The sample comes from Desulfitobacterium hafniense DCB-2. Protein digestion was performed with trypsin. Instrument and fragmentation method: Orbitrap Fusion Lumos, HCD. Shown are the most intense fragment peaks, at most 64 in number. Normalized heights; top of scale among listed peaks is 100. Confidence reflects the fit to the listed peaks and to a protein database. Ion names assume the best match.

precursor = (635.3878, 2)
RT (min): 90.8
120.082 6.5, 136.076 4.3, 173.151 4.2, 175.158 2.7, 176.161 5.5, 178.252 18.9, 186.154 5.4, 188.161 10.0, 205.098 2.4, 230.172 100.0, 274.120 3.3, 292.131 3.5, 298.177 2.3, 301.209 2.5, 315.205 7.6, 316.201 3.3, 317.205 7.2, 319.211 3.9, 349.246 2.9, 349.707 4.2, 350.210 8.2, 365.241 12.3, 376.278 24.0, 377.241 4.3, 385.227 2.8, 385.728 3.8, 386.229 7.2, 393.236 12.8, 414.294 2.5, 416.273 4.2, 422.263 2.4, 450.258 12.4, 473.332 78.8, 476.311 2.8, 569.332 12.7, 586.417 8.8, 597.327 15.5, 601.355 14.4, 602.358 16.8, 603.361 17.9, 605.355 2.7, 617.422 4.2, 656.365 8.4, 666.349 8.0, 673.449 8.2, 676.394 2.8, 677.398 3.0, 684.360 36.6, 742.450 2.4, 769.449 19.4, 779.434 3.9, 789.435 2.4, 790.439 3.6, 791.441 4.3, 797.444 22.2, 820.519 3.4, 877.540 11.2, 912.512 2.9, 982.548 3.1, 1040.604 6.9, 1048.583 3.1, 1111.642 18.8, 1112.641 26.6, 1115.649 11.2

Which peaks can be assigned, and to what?
376.278 y1 +K[+229.1629]
473.332 y2 +P
586.417 y3 +L
673.449 y4 +S
820.519 y5 +F
877.540 y6 +G
393.236 b1 +[+229.1629]-Y
450.258 b2 +G
597.327 b3 +F
684.360 b4 +S
797.444 b5 +L
666.349 b4-18
779.434 b5-18
365.241 a1
422.263 a2
569.332 a3
656.365 a4
769.449 a5
205.098 internal GF
274.120 internal GFS-18
292.131 internal GFS
298.177 internal SLP
120.082 imm(F)
136.076 imm(Y)
230.172 whole tag

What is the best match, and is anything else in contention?
[+229.1629]-YGFSLPK[+229.1629] (secure, 99%)

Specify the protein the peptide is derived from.
Large ribosomal subunit protein uL4 (rplD, B8G1W7), residues 97 to 103.

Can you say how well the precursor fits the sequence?
Since the calculated m/z is 635.3840, the error works out to +6.0 ppm.

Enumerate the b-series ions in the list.
b1, b2, b3, b4 and b5.